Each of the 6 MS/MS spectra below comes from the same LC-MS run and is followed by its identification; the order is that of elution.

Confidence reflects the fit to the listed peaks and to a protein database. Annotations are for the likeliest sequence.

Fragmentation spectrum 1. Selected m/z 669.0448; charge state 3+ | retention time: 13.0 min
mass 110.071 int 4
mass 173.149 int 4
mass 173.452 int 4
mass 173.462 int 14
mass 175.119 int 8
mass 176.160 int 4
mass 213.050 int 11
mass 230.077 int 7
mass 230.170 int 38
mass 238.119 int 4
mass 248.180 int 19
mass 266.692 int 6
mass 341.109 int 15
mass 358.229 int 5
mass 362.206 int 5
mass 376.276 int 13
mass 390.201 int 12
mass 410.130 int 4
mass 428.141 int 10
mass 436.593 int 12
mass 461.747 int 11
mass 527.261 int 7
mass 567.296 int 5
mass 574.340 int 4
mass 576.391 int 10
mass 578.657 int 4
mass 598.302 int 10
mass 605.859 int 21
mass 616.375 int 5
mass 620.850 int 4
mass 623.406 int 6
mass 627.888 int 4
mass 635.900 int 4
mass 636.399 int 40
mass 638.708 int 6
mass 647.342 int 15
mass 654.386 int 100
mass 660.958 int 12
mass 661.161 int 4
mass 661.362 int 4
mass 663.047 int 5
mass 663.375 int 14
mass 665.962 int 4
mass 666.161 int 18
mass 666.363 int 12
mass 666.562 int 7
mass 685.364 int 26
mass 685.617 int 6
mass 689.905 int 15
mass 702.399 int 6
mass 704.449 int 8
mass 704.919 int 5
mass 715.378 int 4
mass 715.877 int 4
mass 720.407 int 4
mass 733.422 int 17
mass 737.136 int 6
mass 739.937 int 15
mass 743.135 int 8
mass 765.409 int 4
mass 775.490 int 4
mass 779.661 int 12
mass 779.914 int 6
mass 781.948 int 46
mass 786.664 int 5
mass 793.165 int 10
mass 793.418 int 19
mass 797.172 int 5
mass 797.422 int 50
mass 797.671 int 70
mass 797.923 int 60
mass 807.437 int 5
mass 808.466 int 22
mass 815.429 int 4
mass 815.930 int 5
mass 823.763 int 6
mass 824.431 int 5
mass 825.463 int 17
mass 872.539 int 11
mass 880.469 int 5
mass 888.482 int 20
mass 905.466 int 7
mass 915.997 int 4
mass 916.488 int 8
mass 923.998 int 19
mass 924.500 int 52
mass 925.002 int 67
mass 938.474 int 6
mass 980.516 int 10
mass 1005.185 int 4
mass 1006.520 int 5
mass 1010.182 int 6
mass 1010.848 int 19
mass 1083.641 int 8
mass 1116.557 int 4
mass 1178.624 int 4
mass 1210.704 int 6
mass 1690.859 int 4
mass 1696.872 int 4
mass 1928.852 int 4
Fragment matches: 376.276 [y1 +K(+229.16)], 576.391 [y3 +SL], 704.449 [y4 +Q], 775.490 [y5 +A], 872.539 [y6 +P], 1083.641 [y8 +PN], 739.937 [y12²⁺], 808.466 [y13²⁺ +H], 390.201 [b1 +(+229.16)-C(+57.02)], 527.261 [b2 +H], 598.302 [b3 +A], 461.747 [b6²⁺ +APR], 567.296 [b8²⁺ +PN], 715.378 [b11²⁺ +PAQ], 815.429 [b13²⁺ +SL], 905.466 [b6-NH3], 1116.557 [b8-NH3], 362.206 [a1], 663.047 [prec-H2O³⁺], 663.375 [prec-NH3³⁺], 110.071 [H immonium], 230.170 [intact tag], 715.877 [b11²⁺ 13C], 815.930 [b13²⁺ 13C]
Candidates, best first:
#1 (+229.16)-C(+57.02)HAAPRPNPAQSLK(+229.16) [90%]
Modifications: a TMT 6/10/11-plex tag on the N-terminus, carbamidomethylation on C1 and a TMT 6/10/11-plex tag on K14 | Calculated mass: 2004.1093 Da

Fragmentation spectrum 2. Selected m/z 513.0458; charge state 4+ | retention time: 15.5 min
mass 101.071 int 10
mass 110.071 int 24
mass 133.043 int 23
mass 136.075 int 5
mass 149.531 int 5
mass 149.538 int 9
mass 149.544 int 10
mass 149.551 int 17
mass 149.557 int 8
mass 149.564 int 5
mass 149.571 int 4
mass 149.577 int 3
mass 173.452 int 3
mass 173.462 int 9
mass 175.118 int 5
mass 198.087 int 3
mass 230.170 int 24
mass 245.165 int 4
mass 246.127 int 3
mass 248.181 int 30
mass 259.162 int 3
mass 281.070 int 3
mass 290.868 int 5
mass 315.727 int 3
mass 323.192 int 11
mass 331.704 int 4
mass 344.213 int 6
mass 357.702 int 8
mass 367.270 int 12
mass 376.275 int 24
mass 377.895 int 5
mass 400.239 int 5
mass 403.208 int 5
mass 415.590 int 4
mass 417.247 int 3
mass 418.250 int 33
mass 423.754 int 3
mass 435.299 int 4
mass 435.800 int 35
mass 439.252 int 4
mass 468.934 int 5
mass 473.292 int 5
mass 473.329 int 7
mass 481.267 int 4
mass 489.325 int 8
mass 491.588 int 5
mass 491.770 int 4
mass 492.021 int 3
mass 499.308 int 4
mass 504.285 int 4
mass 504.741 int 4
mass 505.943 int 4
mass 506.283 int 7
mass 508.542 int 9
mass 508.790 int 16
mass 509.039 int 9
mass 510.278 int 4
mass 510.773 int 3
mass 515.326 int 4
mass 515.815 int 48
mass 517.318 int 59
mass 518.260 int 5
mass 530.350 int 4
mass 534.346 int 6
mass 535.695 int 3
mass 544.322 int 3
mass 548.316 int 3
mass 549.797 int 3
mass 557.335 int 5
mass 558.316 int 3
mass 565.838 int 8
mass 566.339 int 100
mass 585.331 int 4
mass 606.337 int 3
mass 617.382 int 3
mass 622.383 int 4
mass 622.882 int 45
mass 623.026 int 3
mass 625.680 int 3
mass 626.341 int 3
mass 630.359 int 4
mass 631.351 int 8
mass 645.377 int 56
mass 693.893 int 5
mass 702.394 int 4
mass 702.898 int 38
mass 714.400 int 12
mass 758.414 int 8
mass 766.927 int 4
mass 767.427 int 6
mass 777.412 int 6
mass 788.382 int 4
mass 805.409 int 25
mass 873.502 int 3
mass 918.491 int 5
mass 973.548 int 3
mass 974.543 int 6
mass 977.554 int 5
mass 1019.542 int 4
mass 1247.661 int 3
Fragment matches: 376.275 [y1 +K(+229.16)], 367.270 [y2²⁺ +K(+229.16)], 435.800 [y3²⁺ +H], 290.868 [y3³⁺], 515.815 [y4²⁺ +C(+57.02)], 344.213 [y4³⁺], 566.339 [y5²⁺ +T], 377.895 [y5³⁺], 622.882 [y6²⁺ +L], 415.590 [y6³⁺], 702.898 [y7²⁺ +C(+57.02)], 468.934 [y7³⁺], 766.927 [y8²⁺ +Q], 418.250 [b2 +(+229.16)-ST], 517.318 [b3 +V], 645.377 [b4 +Q], 805.409 [b5 +C(+57.02)], 918.491 [b6 +L], 1019.542 [b7 +T], 557.335 [y5-H2O²⁺], 693.893 [y7-H2O²⁺], 758.414 [y8-NH3²⁺], 400.239 [b2-H2O], 499.308 [b3-H2O], 788.382 [b5-NH3], 489.325 [a3], 617.382 [a4], 777.412 [a5], 508.542 [prec-H2O⁴⁺], 508.790 [prec-NH3⁴⁺], 101.071 [Q immonium], 110.071 [H immonium], 133.043 [C(cam) immonium], 230.170 [intact tag], 509.039 [prec-NH3⁴⁺ 13C], 767.427 [y8²⁺ 13C]
Candidates, best first:
#1 (+229.16)-STVQC(+57.02)LTC(+57.02)HK(+229.16)K(+229.16) [99%]
Modifications: a TMT 6/10/11-plex tag on the N-terminus, carbamidomethylation on C5, carbamidomethylation on C8, a TMT 6/10/11-plex tag on K10 and a TMT 6/10/11-plex tag on K11 | Calculated mass: 2048.1479 Da

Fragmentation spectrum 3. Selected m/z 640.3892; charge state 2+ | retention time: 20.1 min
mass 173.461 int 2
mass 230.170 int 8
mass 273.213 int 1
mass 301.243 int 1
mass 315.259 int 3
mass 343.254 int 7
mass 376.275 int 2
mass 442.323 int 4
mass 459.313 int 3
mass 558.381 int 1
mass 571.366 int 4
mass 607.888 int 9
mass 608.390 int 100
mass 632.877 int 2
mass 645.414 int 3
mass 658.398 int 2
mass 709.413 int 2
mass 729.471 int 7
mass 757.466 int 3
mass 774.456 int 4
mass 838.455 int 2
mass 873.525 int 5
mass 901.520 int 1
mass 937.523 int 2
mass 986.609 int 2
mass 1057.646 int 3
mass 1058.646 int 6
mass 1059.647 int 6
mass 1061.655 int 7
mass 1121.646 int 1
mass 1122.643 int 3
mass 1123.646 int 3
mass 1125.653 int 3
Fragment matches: 376.275 [y1 +K(+229.16)], 709.413 [y4 +SVM(+15.99)], 838.455 [y5 +E], 937.523 [y6 +V], 343.254 [b1 +(+229.16)-L], 442.323 [b2 +V], 571.366 [b3 +E], 658.398 [b4 +S], 757.466 [b5 +V], 459.313 [y2-CH4SO], 558.381 [y3-CH4SO], 645.414 [y4-CH4SO], 774.456 [y5-CH4SO], 873.525 [y6-CH4SO], 315.259 [a1], 729.471 [a5], 608.390 [prec-CH4SO²⁺], 230.170 [intact tag]
Candidates, best first:
#1 (+229.16)-LVESVM(+15.99)K(+229.16) [90%]
Modifications: a TMT 6/10/11-plex tag on the N-terminus, oxidation on M6 and a TMT 6/10/11-plex tag on K7 | Calculated mass: 1278.7623 Da

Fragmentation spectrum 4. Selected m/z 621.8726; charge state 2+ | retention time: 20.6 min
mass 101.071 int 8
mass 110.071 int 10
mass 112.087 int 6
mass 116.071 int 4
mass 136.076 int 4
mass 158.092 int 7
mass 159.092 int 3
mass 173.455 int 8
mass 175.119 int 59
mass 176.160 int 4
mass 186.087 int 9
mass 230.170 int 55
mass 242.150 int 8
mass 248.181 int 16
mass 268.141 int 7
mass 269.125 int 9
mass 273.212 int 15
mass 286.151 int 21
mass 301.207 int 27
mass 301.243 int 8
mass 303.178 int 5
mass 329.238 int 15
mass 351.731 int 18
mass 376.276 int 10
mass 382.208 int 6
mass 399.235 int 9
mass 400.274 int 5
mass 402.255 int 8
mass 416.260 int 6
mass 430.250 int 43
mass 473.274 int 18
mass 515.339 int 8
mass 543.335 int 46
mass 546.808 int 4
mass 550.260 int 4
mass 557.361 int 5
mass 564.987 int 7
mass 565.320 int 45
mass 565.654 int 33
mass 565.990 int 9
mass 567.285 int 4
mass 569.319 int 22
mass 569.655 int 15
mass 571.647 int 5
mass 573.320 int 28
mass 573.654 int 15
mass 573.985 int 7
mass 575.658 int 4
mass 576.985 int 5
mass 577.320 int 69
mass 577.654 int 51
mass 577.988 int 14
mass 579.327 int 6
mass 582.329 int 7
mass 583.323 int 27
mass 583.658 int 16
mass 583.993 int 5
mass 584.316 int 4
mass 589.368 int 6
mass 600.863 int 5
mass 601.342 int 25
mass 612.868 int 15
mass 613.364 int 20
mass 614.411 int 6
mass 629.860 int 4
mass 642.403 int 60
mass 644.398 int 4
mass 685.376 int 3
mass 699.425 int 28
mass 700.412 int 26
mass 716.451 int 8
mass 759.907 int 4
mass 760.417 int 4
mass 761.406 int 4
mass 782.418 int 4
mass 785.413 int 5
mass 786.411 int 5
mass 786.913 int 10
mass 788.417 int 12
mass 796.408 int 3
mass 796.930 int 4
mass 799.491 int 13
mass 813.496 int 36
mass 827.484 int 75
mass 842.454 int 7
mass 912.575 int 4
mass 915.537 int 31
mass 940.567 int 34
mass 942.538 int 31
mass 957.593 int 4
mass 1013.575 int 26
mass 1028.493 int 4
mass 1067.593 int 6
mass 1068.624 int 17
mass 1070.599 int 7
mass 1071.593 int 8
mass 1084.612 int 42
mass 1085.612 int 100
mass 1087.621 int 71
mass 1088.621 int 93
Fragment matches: 175.119 [y1 +R], 303.178 [y2 +Q], 416.260 [y3 +L], 601.342 [y5 +GQ], 700.412 [y6 +V], 813.496 [y7 +L], 942.538 [y8 +E], 301.207 [b1 +(+229.16)-A], 430.250 [b2 +E], 543.335 [b3 +L], 642.403 [b4 +V], 699.425 [b5 +G], 827.484 [b6 +Q], 940.567 [b7 +L], 1068.624 [b8 +Q], 158.092 [y1-NH3], 286.151 [y2-NH3], 399.235 [y3-NH3], 584.316 [y5-NH3], 273.212 [a1], 402.255 [a2], 515.339 [a3], 614.411 [a4], 799.491 [a6], 912.575 [a7], 612.868 [prec-H2O²⁺], 613.364 [prec-NH3²⁺], 101.071 [Q immonium], 112.087 [R-NH3 immonium], 230.170 [intact tag]
Candidates, best first:
#1 (+229.16)-AELVGQLQR [99%]
Modifications: a TMT 6/10/11-plex tag on the N-terminus | Calculated mass: 1241.7295 Da

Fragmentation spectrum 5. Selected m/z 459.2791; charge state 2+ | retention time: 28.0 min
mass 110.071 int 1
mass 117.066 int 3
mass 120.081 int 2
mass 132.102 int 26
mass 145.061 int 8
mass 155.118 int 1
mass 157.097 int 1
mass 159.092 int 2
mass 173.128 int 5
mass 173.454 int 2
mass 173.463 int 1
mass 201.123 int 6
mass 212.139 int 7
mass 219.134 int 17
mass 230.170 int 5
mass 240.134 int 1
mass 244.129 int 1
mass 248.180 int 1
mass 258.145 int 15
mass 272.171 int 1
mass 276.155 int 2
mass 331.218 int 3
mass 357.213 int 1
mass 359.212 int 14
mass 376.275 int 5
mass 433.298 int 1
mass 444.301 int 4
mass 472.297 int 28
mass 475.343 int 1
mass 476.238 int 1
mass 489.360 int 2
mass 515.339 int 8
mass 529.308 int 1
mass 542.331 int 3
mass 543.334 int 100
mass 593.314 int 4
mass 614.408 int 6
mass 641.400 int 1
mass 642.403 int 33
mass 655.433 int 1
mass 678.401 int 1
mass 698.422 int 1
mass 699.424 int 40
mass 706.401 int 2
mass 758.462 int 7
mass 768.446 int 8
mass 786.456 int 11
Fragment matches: 132.102 [y1 +L], 219.134 [y2 +S], 276.155 [y3 +G], 359.212 [b1 +(+229.16)-E], 472.297 [b2 +L], 543.334 [b3 +A], 642.403 [b4 +V], 699.424 [b5 +G], 786.456 [b6 +S], 201.123 [y2-H2O], 258.145 [y3-H2O], 357.213 [y4-H2O], 768.446 [b6-H2O], 331.218 [a1], 444.301 [a2], 515.339 [a3], 614.408 [a4], 758.462 [a6], 117.066 [internal-GS-CO], 145.061 [internal-GS], 157.097 [internal-VG], 244.129 [internal-VGS], 230.170 [intact tag]
Candidates, best first:
#1 (+229.16)-ELAVGSL [99%]
Modifications: a TMT 6/10/11-plex tag on the N-terminus | Calculated mass: 916.5432 Da

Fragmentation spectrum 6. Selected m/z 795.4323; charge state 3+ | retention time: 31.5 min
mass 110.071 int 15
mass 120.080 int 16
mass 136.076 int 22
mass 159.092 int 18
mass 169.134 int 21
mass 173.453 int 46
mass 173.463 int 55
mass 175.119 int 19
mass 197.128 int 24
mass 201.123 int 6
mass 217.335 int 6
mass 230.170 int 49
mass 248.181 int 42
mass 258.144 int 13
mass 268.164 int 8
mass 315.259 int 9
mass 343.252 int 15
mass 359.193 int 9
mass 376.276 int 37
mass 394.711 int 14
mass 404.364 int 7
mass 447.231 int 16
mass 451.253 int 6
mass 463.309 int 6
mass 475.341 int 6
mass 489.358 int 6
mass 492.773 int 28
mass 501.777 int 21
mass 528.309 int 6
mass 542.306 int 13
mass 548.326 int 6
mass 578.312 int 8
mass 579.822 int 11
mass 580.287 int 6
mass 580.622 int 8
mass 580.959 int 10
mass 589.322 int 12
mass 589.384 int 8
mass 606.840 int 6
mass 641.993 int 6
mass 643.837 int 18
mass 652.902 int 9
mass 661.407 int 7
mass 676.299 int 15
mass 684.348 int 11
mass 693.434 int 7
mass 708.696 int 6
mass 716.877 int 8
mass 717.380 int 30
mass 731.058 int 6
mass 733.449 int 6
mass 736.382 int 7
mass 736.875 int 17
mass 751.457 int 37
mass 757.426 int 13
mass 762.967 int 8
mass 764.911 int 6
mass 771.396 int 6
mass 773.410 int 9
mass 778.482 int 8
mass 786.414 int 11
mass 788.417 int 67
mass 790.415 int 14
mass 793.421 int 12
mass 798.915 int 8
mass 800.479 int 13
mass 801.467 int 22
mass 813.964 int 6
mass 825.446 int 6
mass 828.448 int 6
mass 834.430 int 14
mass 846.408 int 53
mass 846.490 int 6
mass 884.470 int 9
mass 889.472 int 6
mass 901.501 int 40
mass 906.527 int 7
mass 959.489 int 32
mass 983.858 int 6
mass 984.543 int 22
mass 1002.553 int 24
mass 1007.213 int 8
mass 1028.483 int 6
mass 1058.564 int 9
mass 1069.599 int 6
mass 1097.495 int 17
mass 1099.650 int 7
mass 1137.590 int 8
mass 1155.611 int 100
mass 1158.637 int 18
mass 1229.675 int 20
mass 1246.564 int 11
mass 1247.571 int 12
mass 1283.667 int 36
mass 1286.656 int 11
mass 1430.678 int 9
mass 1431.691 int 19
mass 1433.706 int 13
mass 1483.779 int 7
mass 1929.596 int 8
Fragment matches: 175.119 [y1 +R], 447.231 [y5], 676.299 [y7 +ND], 846.408 [y9 +GL], 959.489 [y10 +I], 1058.564 [y11 +V], 1155.611 [y12 +P], 578.312 [y12²⁺], 1283.667 [y14 +GA], 1483.779 [y16 +TV], 343.252 [b1 +(+229.16)-I], 589.322 [b3 +MD], 717.380 [b4 +Q], 788.417 [b5 +A], 901.501 [b6 +I], 1002.553 [b7 +T], 1158.637 [b9 +VG], 1229.675 [b10 +A], 1137.590 [y12-H2O], 825.446 [y18-H2O²⁺], 889.472 [y19-H2O²⁺], 771.396 [b5-NH3], 884.470 [b6-NH3], 984.543 [b7-H2O], 315.259 [a1], 258.144 [internal-TVG], 268.164 [internal-APV], 230.170 [intact tag]
Candidates, best first:
#1 (+229.16)-IMDQAITVGAPVIGLNDSGGAR [99%]
Modifications: a TMT 6/10/11-plex tag on the N-terminus | Calculated mass: 2383.2732 Da

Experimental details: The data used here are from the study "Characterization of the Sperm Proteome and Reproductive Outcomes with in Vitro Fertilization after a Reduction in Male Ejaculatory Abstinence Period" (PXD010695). This one is from Homo sapiens. Conditions of this sample: material: sperm from semen; clinical group: normal. Enzymatic digestion was performed using trypsin. Peptides were fragmented with HCD and the spectra were recorded on Orbitrap Fusion.